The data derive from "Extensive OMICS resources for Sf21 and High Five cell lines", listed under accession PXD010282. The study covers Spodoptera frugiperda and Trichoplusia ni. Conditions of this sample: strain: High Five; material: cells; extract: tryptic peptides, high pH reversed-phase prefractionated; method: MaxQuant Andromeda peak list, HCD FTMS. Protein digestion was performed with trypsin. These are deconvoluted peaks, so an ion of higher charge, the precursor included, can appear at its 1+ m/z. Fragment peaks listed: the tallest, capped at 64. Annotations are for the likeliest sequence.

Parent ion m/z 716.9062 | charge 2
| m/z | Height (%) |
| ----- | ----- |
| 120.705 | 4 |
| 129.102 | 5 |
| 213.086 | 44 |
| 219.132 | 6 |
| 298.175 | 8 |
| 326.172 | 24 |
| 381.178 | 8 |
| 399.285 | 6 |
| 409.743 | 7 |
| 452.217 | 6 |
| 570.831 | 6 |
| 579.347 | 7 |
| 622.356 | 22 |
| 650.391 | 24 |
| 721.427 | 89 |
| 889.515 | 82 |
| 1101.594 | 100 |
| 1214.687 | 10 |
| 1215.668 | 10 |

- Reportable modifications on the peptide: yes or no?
  No, there is none to report.

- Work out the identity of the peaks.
  y2 219.132; b3 298.175; b6 579.347; b7 650.391; b8 721.427; b10 889.515; b12 1101.594; b13 1214.687; internal PD 213.086; internal PDL 326.172; internal PAPD 381.178

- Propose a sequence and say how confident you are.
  {"VPTPLAAAPAPDLLS": "98%"}